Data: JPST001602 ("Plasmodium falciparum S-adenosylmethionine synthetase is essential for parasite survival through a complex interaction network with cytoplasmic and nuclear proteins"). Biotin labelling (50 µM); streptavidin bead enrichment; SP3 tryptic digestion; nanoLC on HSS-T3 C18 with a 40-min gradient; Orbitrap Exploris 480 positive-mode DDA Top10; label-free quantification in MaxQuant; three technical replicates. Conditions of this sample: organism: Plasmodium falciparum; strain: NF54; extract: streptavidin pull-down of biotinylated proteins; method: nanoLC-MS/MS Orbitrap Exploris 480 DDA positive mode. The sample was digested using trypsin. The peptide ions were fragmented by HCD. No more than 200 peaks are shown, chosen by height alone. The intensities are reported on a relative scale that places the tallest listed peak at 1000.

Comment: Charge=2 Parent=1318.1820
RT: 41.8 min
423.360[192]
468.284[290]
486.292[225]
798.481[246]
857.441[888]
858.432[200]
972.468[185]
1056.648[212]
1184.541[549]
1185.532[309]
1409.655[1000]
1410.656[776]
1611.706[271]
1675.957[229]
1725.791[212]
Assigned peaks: 857.441 is y8; 972.468 is y9; 1184.541 is y11; 1409.655 is y13; 1611.706 is y15; 486.292 is b5; 798.481 is b8; 468.284 is b5-H2O; 1410.656 is y13 isotope
Putative peptide: TALLSIQALLSDPQPDDPQDAEVAK
Conf.: probable, 90%
Mods: none
Calculated monoisotopic mass: 2634.3388 Da
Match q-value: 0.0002
Stretches of unproven order: T1-S5, I6-A8, S11-D12, P13-Q14, P15-D16, P18-K25